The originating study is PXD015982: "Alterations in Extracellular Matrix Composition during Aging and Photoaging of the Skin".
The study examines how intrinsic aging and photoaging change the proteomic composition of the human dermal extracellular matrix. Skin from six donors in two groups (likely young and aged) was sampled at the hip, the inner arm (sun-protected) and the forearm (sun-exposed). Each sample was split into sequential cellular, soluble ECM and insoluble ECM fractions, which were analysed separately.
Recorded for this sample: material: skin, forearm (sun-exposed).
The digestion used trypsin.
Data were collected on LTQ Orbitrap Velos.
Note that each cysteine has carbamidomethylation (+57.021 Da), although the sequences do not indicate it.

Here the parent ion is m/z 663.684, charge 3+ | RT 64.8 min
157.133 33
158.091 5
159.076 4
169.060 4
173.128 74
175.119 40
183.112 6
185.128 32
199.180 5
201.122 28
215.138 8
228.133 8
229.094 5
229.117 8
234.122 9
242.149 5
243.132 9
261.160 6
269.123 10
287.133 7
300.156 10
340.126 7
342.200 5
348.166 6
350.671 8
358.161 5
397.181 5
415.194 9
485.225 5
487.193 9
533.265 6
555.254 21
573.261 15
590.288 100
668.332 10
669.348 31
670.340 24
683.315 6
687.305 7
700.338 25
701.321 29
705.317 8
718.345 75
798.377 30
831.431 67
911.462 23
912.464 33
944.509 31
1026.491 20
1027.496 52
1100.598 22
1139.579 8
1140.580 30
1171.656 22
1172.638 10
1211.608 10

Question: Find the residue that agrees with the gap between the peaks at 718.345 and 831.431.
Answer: The step is 113.086; leucine or isoleucine (L/I) has residue mass 113.084 and matches it.

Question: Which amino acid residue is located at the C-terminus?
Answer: R = arginine.

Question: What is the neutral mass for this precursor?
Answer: Take the m/z, subtract 1.00728, multiply what remains by 3, and you get 1988.030 Da.

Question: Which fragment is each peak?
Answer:
- y5, 590.29
- y6, 718.35
- a2, 173.13
- y7, 831.43
- y1, 175.12
- internal IA-CO, 157.13
- internal IA, 185.13
- y8, 944.51
- y6-NH3, 701.32
- b2, 201.12
- y6-H2O, 700.34
- y10, 1100.60
- y11, 1171.66
- y5-NH3, 573.26
- internal LEG, 300.16
- internal LE, 243.13
- y3-NH3, 415.19
- internal LE-CO, 215.14
- b7, 705.32
- y6-H2O^2, 350.67
- internal AGV, 228.13
- b7-H2O, 687.31
- y2-NH3, 287.13
- b2-H2O, 183.11
- y4, 533.27
- internal FI, 261.16
- internal IQ, 242.15
- internal GGN, 229.09
- y1-NH3, 158.09
- internal GT, 159.08

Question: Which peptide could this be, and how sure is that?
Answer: SLEGGNFIAGVLIQGTQER 0.99

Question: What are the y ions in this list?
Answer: y1, y4, y5, y6, y7, y8, y10 and y11.

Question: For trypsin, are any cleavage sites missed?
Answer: Missed sites: 0.

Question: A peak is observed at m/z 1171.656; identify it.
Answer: m/z 1171.656 is labelled y11, which refers to the last 11 residues (AGVLIQGTQER), charge 1+.

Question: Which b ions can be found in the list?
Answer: b2 and b7.